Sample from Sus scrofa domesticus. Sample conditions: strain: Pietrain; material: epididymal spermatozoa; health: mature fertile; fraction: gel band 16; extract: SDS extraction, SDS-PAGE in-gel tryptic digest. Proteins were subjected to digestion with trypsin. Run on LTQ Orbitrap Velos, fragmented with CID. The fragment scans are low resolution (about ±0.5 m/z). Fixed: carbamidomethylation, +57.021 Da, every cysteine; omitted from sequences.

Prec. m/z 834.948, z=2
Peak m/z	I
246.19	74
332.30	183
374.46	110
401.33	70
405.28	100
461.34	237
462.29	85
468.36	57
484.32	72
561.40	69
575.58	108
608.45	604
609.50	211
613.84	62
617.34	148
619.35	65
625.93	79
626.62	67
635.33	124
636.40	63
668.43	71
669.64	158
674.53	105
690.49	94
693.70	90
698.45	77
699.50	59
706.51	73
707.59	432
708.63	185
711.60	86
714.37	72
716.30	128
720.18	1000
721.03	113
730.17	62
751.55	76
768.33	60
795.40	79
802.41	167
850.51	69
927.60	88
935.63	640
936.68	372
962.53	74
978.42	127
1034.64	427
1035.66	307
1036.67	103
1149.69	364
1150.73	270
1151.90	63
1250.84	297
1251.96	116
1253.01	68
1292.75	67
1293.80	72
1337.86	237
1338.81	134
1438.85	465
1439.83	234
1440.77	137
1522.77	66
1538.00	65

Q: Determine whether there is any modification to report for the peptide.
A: Nope.

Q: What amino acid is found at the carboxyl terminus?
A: Lysine (K)

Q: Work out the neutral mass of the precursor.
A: (m/z − 1.00728) × 2 = 1667.881 Da.

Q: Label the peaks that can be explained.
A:
- 246.19: y2
- 374.46: y3
- 461.34: y4
- 608.45: y5
- 707.59: y6
- 935.63: y8
- 468.36: y8++
- 1034.64: y9
- 1149.69: y10
- 575.58: y10++
- 1250.84: y11
- 625.93: y11++
- 1337.86: y12
- 669.64: y12++
- 1438.85: y13
- 720.18: y13++
- 1538.00: y14
- 332.30: b3
- 635.33: b6
- 962.53: b9
- 1522.77: b14
- 690.49: y6-NH3
- 401.33: b4-H2O
- 617.34: b6-H2O
- 716.30: b7-H2O
- 462.29: y4 13C
- 609.50: y5 13C
- 636.40: b6 13C
- 708.63: y6 13C
- 936.68: y8 13C
- 1035.66: y9 13C
- 1150.73: y10 13C
- 1251.96: y11 13C
- 1338.81: y12 13C
- 1439.83: y13 13C

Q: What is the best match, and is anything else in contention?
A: MVTSTDVDIVFSKVK
Confidence in the match: 0.99

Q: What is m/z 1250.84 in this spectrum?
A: Identity of m/z 1250.84: y11 - the last 11 residues (TDVDIVFSKVK), charge 1+.

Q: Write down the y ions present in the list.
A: y2, y3, y4, y5, y6, y8, y9, y10, y11, y12, y13 and y14.